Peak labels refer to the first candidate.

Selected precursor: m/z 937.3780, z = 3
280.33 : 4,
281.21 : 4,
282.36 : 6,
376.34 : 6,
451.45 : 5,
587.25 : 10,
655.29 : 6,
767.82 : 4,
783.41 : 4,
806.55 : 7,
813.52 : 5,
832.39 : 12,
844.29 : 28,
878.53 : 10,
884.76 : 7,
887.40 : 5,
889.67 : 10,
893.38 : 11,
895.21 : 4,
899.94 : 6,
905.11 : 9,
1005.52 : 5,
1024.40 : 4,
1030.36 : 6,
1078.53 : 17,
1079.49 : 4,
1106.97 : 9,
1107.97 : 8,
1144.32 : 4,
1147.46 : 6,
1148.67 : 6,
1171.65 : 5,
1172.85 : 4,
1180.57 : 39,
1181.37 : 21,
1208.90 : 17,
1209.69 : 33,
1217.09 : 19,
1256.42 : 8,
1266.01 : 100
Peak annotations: 281.21 y2 +FD; 655.29 y6; 1147.46 y10; 587.25 b1 +(tmt)-K(tmt); 813.52 b3 +PE; 832.39 b9^2; 889.67 b10^2 +D; 1078.53 b13^2 +DDM(ox); 1106.97 b14^2 +G; 1180.57 b15^2 +F; 1208.90 b16^2 +G; 783.41 b9-H3PO4^2; 1171.65 b15-H2O^2; 905.11 precursor-H3PO4^3
Candidates:
#1 (tmt)-K(tmt)PES(ph)ES(ph)EEEDDDM(ox)GFGLFD (secure)
Bonds covered: 9 of 18 | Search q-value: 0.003 | Source protein: Large ribosomal subunit protein uL10 (RpLP0, P19889) | Species: Drosophila melanogaster | Measured neutral mass: 2809.112 Da | Stretches of unproven order: P2-E3, S4-E9, D11-M13, F18-D19

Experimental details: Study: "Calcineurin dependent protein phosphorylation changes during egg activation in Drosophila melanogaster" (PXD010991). The sample under study is from Drosophila melanogaster. The sample: material: mature oocytes and activated unfertilized eggs (mixed in TMT set); extract: global proteome (high-pH reversed-phase fractions combined); mixed conditions: control and calcineurin-perturbed germline, oocyte and activated egg. Digest: trypsin. Instrument | Orbitrap Fusion. Expect fragment mass errors of up to 0.5 m/z.